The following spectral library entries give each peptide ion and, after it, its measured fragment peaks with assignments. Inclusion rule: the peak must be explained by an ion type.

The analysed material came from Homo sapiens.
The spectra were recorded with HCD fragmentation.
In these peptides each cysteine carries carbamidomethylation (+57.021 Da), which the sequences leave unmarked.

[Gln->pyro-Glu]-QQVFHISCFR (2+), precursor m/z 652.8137
110.07; 619 [immonium H] | 120.08; 534 [immonium F] | 173.13; 97 [int. IS-28] | 175.12; 275 [y1] | 201.12; 102 [int. IS] | 212.10; 83 [a2] | 223.16; 83 [int. HI-28] | 240.10; 410 [b2] | 251.15; 79 [int. HI] | 257.14; 91 [int. FH-28]
285.14; 150 [int. FH] | 311.17; 210 [a3] | 339.17; 493 [b3] | 410.20; 527 [y6^2+] | 482.22; 101 [y3] | 483.74; 278 [y7^2+] | 569.25; 973 [y4] | 595.30; 252 [a5] | 623.29; 484 [b5] | 682.33; 999 [y5]
736.38; 108 [b6] | 819.39; 739 [y6] | 966.46; 318 [y7]
Confidence: 0.99

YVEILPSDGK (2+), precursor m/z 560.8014
129.10; 40 [y1-18] | 136.08; 519 [immonium Y] | 147.11; 26 [y1] | 201.12; 20 [int. VE-28] | 204.13; 91 [y2] | 215.14; 38 [int. EI-28] | 229.12; 43 [int. VE] | 235.14; 999 [a2] | 243.13; 46 [int. EI] | 252.13; 19 [y5^2+]
263.14; 346 [b2] | 300.12; 70 [int. PSD] | 319.16; 49 [y3] | 338.21; 15 [int. EIL-18] | 342.20; 37 [int. VEI] | 356.22; 25 [int. EIL] | 357.14; 25 [int. PSDG] | 388.18; 16 [y4-18] | 392.18; 215 [b3] | 406.20; 50 [y4]
413.20; 24 [int. LPSD] | 477.27; 28 [a4] | 485.24; 93 [y5-18] | 503.25; 895 [y5] | 505.27; 75 [b4] | 598.32; 43 [y6-18] | 616.33; 324 [y6] | 729.42; 200 [y7] | 840.45; 118 [y8-18] | 858.46; 583 [y8]
957.53; 58 [y9]
Confidence: 0.99